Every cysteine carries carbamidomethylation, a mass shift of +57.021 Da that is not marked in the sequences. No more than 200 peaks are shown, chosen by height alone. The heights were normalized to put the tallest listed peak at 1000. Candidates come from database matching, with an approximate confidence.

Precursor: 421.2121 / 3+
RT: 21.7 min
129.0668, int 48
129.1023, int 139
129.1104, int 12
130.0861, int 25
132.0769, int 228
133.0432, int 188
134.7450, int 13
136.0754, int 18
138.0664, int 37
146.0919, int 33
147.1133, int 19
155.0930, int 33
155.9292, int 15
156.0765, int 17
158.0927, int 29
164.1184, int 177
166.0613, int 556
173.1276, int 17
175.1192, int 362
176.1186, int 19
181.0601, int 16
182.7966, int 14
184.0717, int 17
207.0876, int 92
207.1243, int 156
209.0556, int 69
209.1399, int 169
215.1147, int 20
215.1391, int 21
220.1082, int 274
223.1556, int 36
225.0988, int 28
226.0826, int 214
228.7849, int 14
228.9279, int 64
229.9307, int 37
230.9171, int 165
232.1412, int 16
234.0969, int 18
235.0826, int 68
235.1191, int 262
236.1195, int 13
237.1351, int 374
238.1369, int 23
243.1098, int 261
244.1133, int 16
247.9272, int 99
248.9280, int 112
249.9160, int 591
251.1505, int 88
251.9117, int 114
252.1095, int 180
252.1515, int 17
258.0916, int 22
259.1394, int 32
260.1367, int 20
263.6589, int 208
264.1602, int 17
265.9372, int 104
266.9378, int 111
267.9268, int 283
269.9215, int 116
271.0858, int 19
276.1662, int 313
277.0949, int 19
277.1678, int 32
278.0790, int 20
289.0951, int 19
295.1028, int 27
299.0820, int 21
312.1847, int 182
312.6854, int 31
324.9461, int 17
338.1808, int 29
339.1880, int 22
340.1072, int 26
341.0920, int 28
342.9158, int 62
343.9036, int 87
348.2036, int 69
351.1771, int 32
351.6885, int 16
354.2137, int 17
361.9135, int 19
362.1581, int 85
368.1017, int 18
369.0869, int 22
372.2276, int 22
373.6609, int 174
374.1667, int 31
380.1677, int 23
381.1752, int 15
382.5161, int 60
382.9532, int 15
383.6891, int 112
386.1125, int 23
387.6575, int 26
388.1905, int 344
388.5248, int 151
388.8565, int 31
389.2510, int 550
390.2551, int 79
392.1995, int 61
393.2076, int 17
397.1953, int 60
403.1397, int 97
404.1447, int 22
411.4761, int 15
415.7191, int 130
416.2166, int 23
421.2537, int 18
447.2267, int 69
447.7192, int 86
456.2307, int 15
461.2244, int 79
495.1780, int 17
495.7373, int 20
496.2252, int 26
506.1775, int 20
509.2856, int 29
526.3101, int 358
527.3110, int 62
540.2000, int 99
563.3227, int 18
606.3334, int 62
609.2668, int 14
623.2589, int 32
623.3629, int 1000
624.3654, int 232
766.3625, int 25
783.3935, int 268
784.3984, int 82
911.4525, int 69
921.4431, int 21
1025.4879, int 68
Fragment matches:
623.3629 → y5
389.2510 → y3
237.1351 → b2
175.1192 → y1
526.3101 → y4
388.1905 → y9+++
276.1662 → y2
783.3935 → y6
624.3654 → y5 isotope
263.6589 → y4++
133.0432 → immonium C(cam)
312.1847 → y5++
209.1399 → a2
388.5248 → y9+++ isotope
383.6891 → y6-NH3++
540.2000 → HNQC internal
403.1397 → NQC internal
447.7192 → y7-NH3++
784.3984 → y6 isotope
461.2244 → b4-H2O
390.2551 → y3 isotope
911.4525 → y7
348.2036 → PHI internal
447.2267 → y7-H2O++
1025.4879 → y8
606.3334 → y5-NH3
527.3110 → y4 isotope
392.1995 → y6++
351.1771 → b3
259.1394 → y2-NH3
277.1678 → y2 isotope
312.6854 → y5++ isotope
388.8565 → y9+++ 2nd isotope
509.2856 → y4-NH3
158.0927 → y1-NH3
766.3625 → y6-NH3
380.1677 → HNQ internal
238.1369 → b2 isotope
372.2276 → y3-NH3
404.1447 → NQC internal isotope
264.1602 → y4++ isotope
456.2307 → y7++
Top hit: VHNQCPHITR
Est. probability: 99%
Chemical formula: C52H84N20O15S; Monoisotopic mass: 1260.6146 Da; Precursor mass error: -0.1 ppm; Intensity explained: 49%; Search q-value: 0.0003; Observed mass: 1260.614 Da; Order not shown by the fragments: none

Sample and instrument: Digestion of the proteins employed trypsin. Run on Q Exactive, fragmented with HCD.